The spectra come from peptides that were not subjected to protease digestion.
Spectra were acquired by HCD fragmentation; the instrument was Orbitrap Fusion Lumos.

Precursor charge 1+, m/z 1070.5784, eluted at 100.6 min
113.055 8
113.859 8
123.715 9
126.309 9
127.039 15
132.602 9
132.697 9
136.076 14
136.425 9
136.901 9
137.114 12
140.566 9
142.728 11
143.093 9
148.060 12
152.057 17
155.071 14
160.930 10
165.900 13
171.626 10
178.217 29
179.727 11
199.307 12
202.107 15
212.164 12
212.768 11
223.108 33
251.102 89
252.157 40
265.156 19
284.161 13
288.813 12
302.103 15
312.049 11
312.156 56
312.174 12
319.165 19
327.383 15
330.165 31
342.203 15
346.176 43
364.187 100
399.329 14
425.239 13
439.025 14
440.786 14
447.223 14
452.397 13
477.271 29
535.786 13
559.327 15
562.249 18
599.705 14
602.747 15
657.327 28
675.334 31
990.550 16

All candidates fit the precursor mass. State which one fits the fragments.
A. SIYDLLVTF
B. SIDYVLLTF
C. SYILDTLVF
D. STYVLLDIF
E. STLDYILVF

C, which is SYILDTLVF. Matching b and y ions: 1 for A, 0 for B, 4 for C, 0 for D and 1 for E.

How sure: 0.95
Fragment matches:
- y2, 265.156
- b2, 251.102
- b3, 364.187
- b4, 477.271
- b6-H2O, 675.334
- a2, 223.108
- internal LDT-H2O, 312.156
- internal LDT, 330.165
- internal ILD, 342.203
- Imm-Y, 136.076